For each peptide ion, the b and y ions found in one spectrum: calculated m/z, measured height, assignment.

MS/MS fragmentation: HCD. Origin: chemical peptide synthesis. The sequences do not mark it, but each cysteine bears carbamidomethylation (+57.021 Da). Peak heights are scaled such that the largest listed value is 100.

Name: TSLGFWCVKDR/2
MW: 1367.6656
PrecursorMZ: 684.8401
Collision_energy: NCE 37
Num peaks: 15
175.119 78 y1+
189.087 30 b2+
290.146 15 y2+
359.193 5 b4+
418.241 23 y3+
432.213 13 y6++
505.747 5 y7++
517.309 27 y4+
534.258 14 y8++
634.316 3 y10++
677.340 70 y5+
863.419 91 y6+
1010.488 30 y7+
1067.509 100 y8+
1180.593 15 y9+

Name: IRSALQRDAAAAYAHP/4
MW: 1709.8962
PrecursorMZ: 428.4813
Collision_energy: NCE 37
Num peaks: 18
116.071 10 y1+
253.130 13 y2+
270.192 5 b2+
324.167 11 y3+
357.224 4 b3+
413.256 7 b7++
428.262 14 b4+
470.770 100 b8++
487.230 15 y4+
506.288 39 b9++
541.346 7 b5+
541.807 46 b10++
558.267 8 y5+
577.325 24 b11++
612.844 6 b12++
629.304 2 y6+
669.404 5 b6+
694.376 3 b13++

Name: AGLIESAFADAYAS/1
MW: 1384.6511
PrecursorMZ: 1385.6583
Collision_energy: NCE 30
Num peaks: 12
242.150 98 b3+
340.150 7 y3+
355.234 51 b4+
411.187 8 y4+
484.277 62 b5+
571.309 52 b6+
642.346 100 b7+
789.414 60 b8+
860.451 30 b9+
975.478 60 b10+
1046.515 33 b11+
1209.579 12 b12+

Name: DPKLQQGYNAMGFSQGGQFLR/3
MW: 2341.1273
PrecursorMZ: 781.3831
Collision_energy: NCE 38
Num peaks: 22
175.119 46 y1+
213.087 9 b2+
288.203 13 y2+
341.182 10 b3+
384.206 3 b7++
435.271 18 y3+
454.266 9 b4+
522.759 4 b9++
558.278 5 b10++
582.325 10 b5+
620.352 19 y5+
677.373 100 y6+
710.383 9 b6+
767.405 14 b7+
805.432 44 y7+
892.464 95 y8+
930.468 12 b8+
1039.532 26 y9+
1096.553 90 y10+
1115.548 8 b10+
1227.594 21 y11+
1298.631 3 y12+

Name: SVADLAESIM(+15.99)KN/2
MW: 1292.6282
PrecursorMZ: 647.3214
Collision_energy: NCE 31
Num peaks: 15
133.061 2 y1+
187.108 100 b2+
258.145 27 b3+
369.179 6 y6++
373.172 30 b4+
408.191 2 y3+
521.275 12 y4+
557.293 3 b6+
608.307 18 y5+
737.350 18 y6+
773.368 5 b8+
808.387 30 y7+
921.471 21 y8+
1036.498 18 y9+
1107.535 38 y10+

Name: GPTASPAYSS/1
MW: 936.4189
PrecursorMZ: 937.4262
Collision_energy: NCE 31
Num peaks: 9
256.129 27 b3+
327.166 11 b4+
356.145 12 y3+
414.198 24 b5+
524.235 100 y5+
582.288 12 b7+
611.267 20 y6+
745.352 17 b8+
832.384 7 b9+

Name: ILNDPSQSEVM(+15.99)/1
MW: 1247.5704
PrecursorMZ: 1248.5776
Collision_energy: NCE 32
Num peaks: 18
166.053 21 y1+
227.175 20 b2+
265.122 29 y2+
341.218 7 b3+
394.164 5 y3+
456.245 40 b4+
481.196 17 y4+
553.298 8 b5+
609.255 14 y5+
640.330 16 b6+
696.287 5 y6+
768.389 32 b7+
793.340 100 y7+
855.421 21 b8+
908.367 10 y8+
984.463 27 b9+
1022.410 4 y9+
1083.532 12 b10+

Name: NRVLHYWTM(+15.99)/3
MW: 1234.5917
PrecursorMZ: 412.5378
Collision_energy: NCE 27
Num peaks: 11
166.053 100 y1+
267.101 19 y2+
271.151 12 b2+
310.685 81 b5++
370.220 38 b3+
392.217 69 b6++
483.304 88 b4+
485.256 44 b7++
535.780 69 b8++
620.363 94 b5+
783.426 50 b6+

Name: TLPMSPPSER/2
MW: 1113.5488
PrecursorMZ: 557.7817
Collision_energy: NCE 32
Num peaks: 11
175.119 10 y1+
215.139 22 b2+
293.153 11 y5++
312.192 2 b3+
336.669 2 y6++
450.716 72 y8++
488.246 12 y4+
585.299 60 y5+
672.331 100 y6+
803.372 34 y7+
900.424 63 y8+

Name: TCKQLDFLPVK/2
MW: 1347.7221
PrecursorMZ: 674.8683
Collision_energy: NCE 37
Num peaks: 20
147.113 39 y1+
246.181 14 y2+
262.086 28 b2+
343.234 100 y3+
373.679 1 b6++
390.181 3 b3+
447.213 1 b7++
456.318 10 y4+
518.239 15 b4+
544.329 2 y9++
603.386 10 y5+
624.344 2 y10++
631.323 5 b5+
718.413 10 y6+
746.350 4 b6+
831.497 13 y7+
893.419 6 b7+
959.556 11 y8+
1006.503 4 b8+
1087.651 10 y9+

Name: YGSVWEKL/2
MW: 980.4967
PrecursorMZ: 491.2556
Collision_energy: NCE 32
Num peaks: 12
132.102 18 y1+
221.092 82 b2+
260.197 95 y2+
308.124 39 b3+
389.239 36 y3+
407.193 3 b4+
575.319 77 y4+
593.272 4 b5+
674.387 20 y5+
722.314 5 b6+
761.419 39 y6+
818.441 100 y7+

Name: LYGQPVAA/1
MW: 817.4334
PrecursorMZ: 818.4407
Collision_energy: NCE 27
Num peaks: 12
161.092 2 y2+
260.160 2 y3+
277.155 19 b2+
334.176 4 b3+
357.213 100 y4+
462.235 25 b4+
485.272 3 y5+
542.293 3 y6+
559.287 6 b5+
658.356 16 b6+
705.357 2 y7+
729.393 14 b7+